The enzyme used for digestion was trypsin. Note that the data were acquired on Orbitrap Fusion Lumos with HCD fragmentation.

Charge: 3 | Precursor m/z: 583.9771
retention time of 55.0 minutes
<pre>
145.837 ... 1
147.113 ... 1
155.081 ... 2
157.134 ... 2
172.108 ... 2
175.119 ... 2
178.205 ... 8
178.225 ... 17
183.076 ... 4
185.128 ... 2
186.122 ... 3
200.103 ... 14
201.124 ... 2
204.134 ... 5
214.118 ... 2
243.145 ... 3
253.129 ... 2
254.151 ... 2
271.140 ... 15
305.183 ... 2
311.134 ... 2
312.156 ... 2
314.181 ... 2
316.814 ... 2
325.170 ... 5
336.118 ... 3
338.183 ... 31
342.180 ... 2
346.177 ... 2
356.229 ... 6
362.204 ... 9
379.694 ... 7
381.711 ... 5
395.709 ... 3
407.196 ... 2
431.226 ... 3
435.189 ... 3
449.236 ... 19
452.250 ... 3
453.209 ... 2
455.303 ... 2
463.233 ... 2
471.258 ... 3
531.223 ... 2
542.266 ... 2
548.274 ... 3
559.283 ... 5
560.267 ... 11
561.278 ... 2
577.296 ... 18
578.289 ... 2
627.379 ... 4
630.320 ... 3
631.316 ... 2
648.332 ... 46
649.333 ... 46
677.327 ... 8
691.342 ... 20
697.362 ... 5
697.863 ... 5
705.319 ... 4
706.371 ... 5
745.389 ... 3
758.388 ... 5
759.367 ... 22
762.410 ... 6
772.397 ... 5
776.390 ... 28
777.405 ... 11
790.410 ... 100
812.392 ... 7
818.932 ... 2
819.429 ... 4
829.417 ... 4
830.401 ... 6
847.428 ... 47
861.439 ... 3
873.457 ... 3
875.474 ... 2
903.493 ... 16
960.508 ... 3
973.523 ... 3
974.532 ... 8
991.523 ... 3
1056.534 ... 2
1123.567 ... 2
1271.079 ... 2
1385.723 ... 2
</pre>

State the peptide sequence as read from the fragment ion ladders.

A precursor at m/z 583.9771 with charge 3+ means a neutral mass of 1748.909 Da.

y series, C-terminal end first, starting from the mass of water plus a proton (19.018):
y1 147.113: +128.095 = K
y2 204.134: +57.021 = G
y3 305.183: +101.049 = T
y4 362.204: +57.021 = G
y5 449.236: +87.032 = S
y6 577.296: +128.060 = Q
y7 648.332: +71.036 = A
y8 776.390: +128.058 = Q
y9 847.428: +71.038 = A
y10 960.508: +113.080 = L/I
Interval from the last y ion to the full peptide (MH+): 789.41 = a gap, left open

b series from the N-terminal end, starting value H+ (1.007):
b 356.229: +355.222 = a gap, left open
b 691.342: +335.113 = a gap, left open
b 790.410: +99.068 = V
b 903.493: +113.083 = L/I
b 974.532: +71.039 = A

So far the sequence reads [gap 355.222][gap 335.113]VLAQAQSGTGK, with masses in place of the unread parts. Leu and Ile weigh the same, so both are written L.

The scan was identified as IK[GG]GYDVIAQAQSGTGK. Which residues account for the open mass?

355.222 Da is IK[GG], whose residues add up to 355.222.
335.113 Da is GYD, whose residues add up to 335.112.
Whole peptide: calculated 1748.906 Da, measured 1748.909.

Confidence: almost certain
Peaks accounted for:
147.113  y1 +K
204.134  y2 +G
305.183  y3 +T
362.204  y4 +G
449.236  y5 +S
577.296  y6 +Q
648.332  y7 +A
776.390  y8 +Q
847.428  y9 +A
960.508  y10 +I
356.229  b2 +IK[GG]
691.342  b5 +GYD
346.177  b5^2
790.410  b6 +V
395.709  b6^2
903.493  b7 +I
452.250  b7^2
974.532  b8 +A
186.122  y2-18
431.226  y5-18
560.267  y6-17
630.320  y7-18
758.388  y8-18
759.367  y8-17
379.694  y8-18^2
829.417  y9-18
830.401  y9-17
559.283  b4-17
772.397  b6-18
157.134  int. IA-28
172.108  int. AQ-28
185.128  int. IA
200.103  int. AQ
271.140  int. AQA
336.118  int. GYD
435.189  int. GYDV
463.233  int. K[GG]GY